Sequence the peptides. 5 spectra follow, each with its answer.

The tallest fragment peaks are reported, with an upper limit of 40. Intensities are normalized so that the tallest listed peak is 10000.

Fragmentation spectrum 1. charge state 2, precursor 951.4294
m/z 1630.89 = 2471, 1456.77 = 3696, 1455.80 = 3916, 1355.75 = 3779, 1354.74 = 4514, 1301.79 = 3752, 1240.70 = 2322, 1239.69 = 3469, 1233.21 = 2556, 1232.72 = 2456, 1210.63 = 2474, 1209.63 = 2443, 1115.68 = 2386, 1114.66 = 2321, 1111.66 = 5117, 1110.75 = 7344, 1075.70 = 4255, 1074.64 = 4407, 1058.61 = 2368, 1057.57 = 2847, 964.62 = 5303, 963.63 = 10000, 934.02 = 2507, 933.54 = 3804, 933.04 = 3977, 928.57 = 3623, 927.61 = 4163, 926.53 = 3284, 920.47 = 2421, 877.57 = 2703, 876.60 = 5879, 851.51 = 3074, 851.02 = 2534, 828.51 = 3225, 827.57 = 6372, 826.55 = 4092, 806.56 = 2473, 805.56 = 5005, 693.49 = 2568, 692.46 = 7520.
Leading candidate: AEASSTDEFSALDMALDK as its M+1 isotope [0.99]
Ions assigned: y6 = 692.46, y6 isotope = 693.49, y7 = 805.56, y7 isotope = 806.56, y16++ = 851.02, y8 = 876.60, y8 isotope = 877.57, b9-H2O = 920.47, y9 = 963.63, y9 isotope = 964.62, y10 = 1110.75, y10 isotope = 1111.66, b12 = 1209.63, y11 = 1239.69, y11 isotope = 1240.70, y12 = 1354.74, y12 isotope = 1355.75, y13 = 1455.80, y13 isotope = 1456.77

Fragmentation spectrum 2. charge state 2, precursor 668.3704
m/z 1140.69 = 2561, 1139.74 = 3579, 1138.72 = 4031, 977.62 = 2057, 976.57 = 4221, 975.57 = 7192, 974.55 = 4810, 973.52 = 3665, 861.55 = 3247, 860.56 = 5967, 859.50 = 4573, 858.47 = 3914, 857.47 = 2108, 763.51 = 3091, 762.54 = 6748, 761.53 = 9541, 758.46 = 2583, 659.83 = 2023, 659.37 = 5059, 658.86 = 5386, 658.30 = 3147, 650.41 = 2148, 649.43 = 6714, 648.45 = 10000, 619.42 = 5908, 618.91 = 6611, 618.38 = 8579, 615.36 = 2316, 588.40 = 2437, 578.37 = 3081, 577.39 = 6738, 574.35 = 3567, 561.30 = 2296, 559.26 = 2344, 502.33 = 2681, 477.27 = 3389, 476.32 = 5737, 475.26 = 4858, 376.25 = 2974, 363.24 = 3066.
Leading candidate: VPYDVLATISTR as its M+1 isotope [0.99]
Ions assigned: y3 = 363.24, b4 = 475.26, y4 = 476.32, b5 = 574.35, y5 = 577.39, y5 isotope = 578.37, y11++ = 618.38, y6 = 648.45, parent-H2O++ = 658.86, b7 = 758.46, y7 = 761.53, b8 = 859.50, y8 = 860.56, y8 isotope = 861.55, y9 = 975.57, y9 isotope = 976.57, y10 = 1138.72, y10 isotope = 1139.74

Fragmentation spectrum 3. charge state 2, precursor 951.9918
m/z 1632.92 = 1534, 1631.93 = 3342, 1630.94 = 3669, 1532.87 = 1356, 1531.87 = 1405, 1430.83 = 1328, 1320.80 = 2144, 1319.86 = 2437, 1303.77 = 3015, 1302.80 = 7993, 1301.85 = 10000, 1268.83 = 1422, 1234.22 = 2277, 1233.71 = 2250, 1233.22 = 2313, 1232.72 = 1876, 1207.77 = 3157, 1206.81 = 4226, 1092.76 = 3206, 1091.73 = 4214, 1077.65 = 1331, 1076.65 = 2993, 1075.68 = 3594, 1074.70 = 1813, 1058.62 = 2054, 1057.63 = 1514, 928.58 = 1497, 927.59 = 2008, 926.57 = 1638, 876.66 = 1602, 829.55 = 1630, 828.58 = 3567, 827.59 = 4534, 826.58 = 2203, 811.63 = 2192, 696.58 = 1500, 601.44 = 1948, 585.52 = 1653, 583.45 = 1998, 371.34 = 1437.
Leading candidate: LLGGMEPEQAYQTLVPR as its M+1 isotope [0.90]
Ions assigned: y3 = 371.34, b6-H2O = 583.45, y5 = 585.52, b6 = 601.44, y6-NH3 = 696.58, b8 = 827.59, y7 = 876.66, a9 = 927.59, y9-H2O = 1057.63, y9-NH3 = 1058.62, y9 = 1075.68, y9 isotope = 1076.65, y11 = 1301.85, y11 isotope = 1302.80, y12 = 1430.83, b14 = 1531.87, b14 isotope = 1532.87, b15 = 1630.94, b15 isotope = 1631.93

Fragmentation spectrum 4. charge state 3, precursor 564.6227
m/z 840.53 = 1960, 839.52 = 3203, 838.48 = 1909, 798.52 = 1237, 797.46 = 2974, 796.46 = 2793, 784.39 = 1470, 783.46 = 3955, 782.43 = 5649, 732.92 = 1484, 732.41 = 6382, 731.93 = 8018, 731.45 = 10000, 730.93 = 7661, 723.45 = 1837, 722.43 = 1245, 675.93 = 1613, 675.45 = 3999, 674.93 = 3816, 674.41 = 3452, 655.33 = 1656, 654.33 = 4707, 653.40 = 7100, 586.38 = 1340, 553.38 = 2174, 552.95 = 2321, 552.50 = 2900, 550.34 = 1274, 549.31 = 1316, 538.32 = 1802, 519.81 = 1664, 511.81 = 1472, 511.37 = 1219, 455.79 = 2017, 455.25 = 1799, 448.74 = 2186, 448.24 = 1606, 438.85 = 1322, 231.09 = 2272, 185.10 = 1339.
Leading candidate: DDLKLPNLEDYEVK as its M+1 isotope [0.99]
Ions assigned: b2 = 231.09, y7++ = 448.24, b8++ or b4-NH3 = 455.25, b9++ = 519.81, y4 = 538.32, y5 = 653.40, y11++ = 674.41, b12++ = 723.45, y12++ = 730.93, y6 = 782.43, b7 = 796.46

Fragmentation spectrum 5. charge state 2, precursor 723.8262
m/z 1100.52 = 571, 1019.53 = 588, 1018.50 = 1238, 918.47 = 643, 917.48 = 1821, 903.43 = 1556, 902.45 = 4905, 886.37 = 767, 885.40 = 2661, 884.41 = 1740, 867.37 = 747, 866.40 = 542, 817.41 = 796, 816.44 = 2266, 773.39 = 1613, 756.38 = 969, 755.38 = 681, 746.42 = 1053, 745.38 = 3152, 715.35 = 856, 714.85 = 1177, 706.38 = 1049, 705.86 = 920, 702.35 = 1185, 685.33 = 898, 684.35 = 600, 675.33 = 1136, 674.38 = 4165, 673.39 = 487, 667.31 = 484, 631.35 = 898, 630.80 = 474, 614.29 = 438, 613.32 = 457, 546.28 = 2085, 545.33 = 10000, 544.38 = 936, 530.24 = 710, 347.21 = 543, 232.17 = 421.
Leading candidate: ADNQTTAAEPTN(+0.98)GR [0.98]
Ions assigned: y2 = 232.17, y3 = 347.21, b5 = 530.24, y5 = 545.33, y5 isotope = 546.28, b6-H2O = 613.32, y12++ = 630.80, b6 = 631.35, y6 = 674.38, y6 isotope = 675.33, b7-H2O = 684.35, b7-NH3 = 685.33, b7 = 702.35, parent-H2O++ = 714.85, y7 = 745.38, y7 isotope = 746.42, b8-H2O = 755.38, b8-NH3 = 756.38, b8 = 773.39, y8 = 816.44, y8 isotope = 817.41, b9-H2O = 884.41, b9-NH3 = 885.40, b9-NH3 isotope = 886.37, b9 = 902.45, b9 isotope = 903.43, y9 = 917.48, y9 isotope = 918.47, y10 = 1018.50, y10 isotope = 1019.53, b11 = 1100.52

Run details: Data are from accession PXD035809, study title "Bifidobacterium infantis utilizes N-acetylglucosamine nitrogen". Species listed for the study: Bifidobacterium longum subsp. infantis and Bifidobacterium longum subsp. infantis ATCC 15697 = JCM 1222 = DSM 20088. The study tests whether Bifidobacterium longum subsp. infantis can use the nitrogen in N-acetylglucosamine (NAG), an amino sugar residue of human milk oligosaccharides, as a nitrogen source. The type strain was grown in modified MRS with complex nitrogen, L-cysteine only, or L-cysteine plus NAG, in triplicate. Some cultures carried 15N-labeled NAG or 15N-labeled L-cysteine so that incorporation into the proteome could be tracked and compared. For digestion, trypsin was used. The spectra were recorded on Orbitrap Fusion. Fragments were measured at unit resolution, so match them within 0.5 m/z.